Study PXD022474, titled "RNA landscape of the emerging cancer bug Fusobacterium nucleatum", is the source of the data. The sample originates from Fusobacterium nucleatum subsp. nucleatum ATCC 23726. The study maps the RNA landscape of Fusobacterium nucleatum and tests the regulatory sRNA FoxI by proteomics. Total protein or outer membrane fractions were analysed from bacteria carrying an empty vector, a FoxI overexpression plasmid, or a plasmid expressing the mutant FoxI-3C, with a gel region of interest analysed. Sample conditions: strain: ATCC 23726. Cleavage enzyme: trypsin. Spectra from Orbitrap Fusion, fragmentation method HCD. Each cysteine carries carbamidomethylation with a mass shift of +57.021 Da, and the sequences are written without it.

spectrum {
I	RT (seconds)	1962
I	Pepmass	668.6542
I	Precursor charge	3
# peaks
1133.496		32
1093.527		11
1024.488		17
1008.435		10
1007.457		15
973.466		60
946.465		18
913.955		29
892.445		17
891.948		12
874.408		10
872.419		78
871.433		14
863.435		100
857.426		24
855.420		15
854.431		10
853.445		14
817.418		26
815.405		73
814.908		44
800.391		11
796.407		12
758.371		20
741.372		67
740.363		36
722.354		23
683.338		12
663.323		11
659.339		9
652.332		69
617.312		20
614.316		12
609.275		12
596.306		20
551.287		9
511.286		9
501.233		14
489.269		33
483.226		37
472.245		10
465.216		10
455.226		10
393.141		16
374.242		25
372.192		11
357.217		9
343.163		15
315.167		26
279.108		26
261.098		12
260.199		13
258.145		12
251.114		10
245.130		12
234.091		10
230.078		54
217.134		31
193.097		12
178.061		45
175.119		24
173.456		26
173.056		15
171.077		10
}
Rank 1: N[+0.9840]GGLGTISGICTGYYDNLK
Probability correct: 99%
Also possible: none
Modified residues: deamidation on N1
Chemical formula: C86H134N22O31S
Calculated mass: 2002.9306 Da
Mass error: +5.1 ppm
Share of listed intensity explained: 43%
Bonds covered: 13 of 18
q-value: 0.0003
Protein match: Oxidoreductase, 2-nitropropane dioxygenase family protein (HMPREF0397_0307, D5RAS2)
Protein's organism: Fusobacterium nucleatum
Order not shown by the fragments: N1-G2, G5-T6, S8-G9, G13-Y14, L18-K19
Peaks accounted for: 872.419 [y7]; 652.332 [y5]; 973.466 [y8]; 230.078 [b3]; 483.226 [b6-H2O]; 740.363 [b9-H2O]; 489.269 [y4]; 1133.496 [y9]; 315.167 [a4]; 374.242 [y3]; 758.371 [b9]; 596.306 [b7-H2O]; 393.141 [int YDN]; 343.163 [b4]; 173.056 [b2]; 853.445 [b10-H2O]; 501.233 [b6]; 260.199 [y2]; 683.338 [b8-H2O]; 258.145 [int ISG]; 614.316 [b7]; 854.431 [b10-NH3]; 472.245 [y4-NH3]; 357.217 [y3-NH3]